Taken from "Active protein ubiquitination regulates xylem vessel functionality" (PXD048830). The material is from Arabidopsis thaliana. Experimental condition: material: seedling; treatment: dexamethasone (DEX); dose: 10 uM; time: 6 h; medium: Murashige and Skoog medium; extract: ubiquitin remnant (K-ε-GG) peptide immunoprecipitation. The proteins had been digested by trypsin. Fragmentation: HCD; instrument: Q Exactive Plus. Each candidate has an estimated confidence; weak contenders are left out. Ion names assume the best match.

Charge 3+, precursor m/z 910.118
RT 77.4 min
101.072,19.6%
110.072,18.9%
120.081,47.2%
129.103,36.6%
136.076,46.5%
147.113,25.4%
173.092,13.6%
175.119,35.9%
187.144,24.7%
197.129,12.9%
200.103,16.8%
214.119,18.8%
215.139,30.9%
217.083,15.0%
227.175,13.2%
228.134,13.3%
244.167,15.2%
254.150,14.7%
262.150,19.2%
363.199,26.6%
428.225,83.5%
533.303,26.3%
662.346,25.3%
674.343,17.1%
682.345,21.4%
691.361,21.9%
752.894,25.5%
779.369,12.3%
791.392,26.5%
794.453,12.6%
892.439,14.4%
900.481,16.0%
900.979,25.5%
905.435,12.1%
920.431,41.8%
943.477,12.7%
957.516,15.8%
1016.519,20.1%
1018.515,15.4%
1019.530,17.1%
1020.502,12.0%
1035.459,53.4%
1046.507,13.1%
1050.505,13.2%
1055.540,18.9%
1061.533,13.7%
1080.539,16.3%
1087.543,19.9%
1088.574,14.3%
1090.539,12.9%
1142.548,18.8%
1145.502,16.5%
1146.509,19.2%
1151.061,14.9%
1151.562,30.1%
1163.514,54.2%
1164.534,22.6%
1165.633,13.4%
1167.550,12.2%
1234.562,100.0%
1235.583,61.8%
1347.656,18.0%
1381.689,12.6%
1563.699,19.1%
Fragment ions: y1 +R 175.119, y2 +S 262.150, y3 +T 363.199, y5 +GL 533.303, y6 +E 662.346, y7 +E 791.392, y8 +E 920.431, y9 +D 1035.459, y10 +Q 1163.514, y11 +A 1234.562, y14 +SEI 1563.699, y22++ 1151.061, b3 +NAK(+114.04) 428.225, b7 794.453, b11 1165.633, b13 +SE 1381.689, b13++ 691.361, y10-H2O 1145.502, y22-NH3++ 1142.548, b13-H2O++ 682.345, internal-LT-CO 187.144, internal-PV 197.129, internal-AQ 200.103, internal-LT 215.139, internal-SE 217.083, internal-PVG 254.150, imm(Q) 101.072, y10-H2O M+1 1146.509, y22++ M+1 1151.562
Peptide call: NAK(+114.04)PVGLSNGLSEIAQDEEEGLTSR
How sure: 99%
Chemical formula: C112H186N34O45
Matched intensity: 54%
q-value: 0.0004
Precursor neutral mass: 2727.332 Da
Residues whose order the peaks leave open: N1-K3, P4-L7, S8-L11, S12-E13, G21-L22